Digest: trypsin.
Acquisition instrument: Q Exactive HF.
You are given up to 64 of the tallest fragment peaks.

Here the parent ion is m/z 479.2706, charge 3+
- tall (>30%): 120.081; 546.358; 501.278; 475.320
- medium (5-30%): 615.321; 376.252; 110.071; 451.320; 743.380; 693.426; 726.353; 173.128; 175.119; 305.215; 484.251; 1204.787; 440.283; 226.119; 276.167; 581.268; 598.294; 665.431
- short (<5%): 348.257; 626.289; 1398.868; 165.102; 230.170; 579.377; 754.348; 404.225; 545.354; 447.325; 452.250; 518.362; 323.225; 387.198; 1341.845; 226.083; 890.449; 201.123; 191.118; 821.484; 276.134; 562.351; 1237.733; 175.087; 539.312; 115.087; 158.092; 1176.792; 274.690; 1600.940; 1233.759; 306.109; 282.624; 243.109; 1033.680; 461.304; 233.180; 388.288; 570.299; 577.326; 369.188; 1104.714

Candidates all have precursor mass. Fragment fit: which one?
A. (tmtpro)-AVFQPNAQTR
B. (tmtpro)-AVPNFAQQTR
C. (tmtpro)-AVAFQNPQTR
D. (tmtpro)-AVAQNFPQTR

(tmtpro)-AVAFQNPQTR, option C. Matches (b and y ions) = 5 for A, 5 for B, 12 for C and 8 for D.

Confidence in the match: 0.99
Peak identities: 120.081 immonium F, 158.092 y1-NH3, 175.119 y1, 226.119 int PQ, 243.109 int QN, 276.134 int FQ, 276.167 y2, 305.215 tag ion, 348.257 a1, 376.252 b1, 387.198 y3-NH3, 404.225 y3, 447.325 a2, 475.320 b2, 484.251 y4-NH3, 501.278 y4, 518.362 a3, 546.358 b3, 598.294 y5-NH3, 615.321 y5, 665.431 a4, 693.426 b4, 726.353 y6-NH3, 743.380 y6, 821.484 b5, 890.449 y7